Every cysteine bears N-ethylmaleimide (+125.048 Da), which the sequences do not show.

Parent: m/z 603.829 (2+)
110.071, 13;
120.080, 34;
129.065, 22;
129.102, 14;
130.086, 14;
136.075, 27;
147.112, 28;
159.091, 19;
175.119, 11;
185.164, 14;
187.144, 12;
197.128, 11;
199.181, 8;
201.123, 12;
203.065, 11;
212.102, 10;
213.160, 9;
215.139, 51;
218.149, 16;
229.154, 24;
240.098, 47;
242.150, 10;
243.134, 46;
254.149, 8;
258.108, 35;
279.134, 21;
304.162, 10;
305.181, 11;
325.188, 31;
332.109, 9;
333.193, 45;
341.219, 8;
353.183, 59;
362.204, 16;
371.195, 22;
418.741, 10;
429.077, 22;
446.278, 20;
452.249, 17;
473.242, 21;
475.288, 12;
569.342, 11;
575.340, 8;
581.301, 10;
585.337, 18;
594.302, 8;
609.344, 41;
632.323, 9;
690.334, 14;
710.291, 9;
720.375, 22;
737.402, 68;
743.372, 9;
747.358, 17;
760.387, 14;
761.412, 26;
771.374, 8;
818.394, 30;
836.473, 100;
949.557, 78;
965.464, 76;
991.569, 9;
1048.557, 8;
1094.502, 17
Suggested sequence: EQIVQYIWK
Chance of being right: 0.99
Modified residues: none; Elemental formula: C58H87N13O15; Calculated monoisotopic mass: 1205.6445 Da; Share of listed intensity explained: 51%; Neutral mass: 1205.643 Da; Order not shown by the fragments: E1-Q2
Ion assignments:
| m/z | ion |
|---|---|
| 129.10 | y1-H2O |
| 130.09 | y1-NH3 |
| 136.08 | imm. Y |
| 147.11 | y1 |
| 159.09 | imm. W |
| 185.16 | internal IV-CO |
| 213.16 | internal IV |
| 240.10 | b2-H2O |
| 242.15 | internal QI |
| 258.11 | b2 |
| 333.19 | y2 |
| 341.22 | internal QIV |
| 353.18 | b3-H2O |
| 371.20 | b3 |
| 418.74 | y6^2 |
| 446.28 | y3 |
| 452.25 | b4-H2O |
| 475.29 | y7^2 |
| 581.30 | b5-NH3 |
| 609.34 | y4 |
| 720.38 | y5-NH3 |
| 737.40 | y5 |
| 743.37 | b6-H2O |
| 836.47 | y6 |
| 949.56 | y7 |

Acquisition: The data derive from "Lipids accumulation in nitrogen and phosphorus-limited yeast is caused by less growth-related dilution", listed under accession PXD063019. Species in the dataset: Yarrowia lipolytica and Rhodotorula toruloides. Digestion was done with trypsin. The fragmentation method was HCD.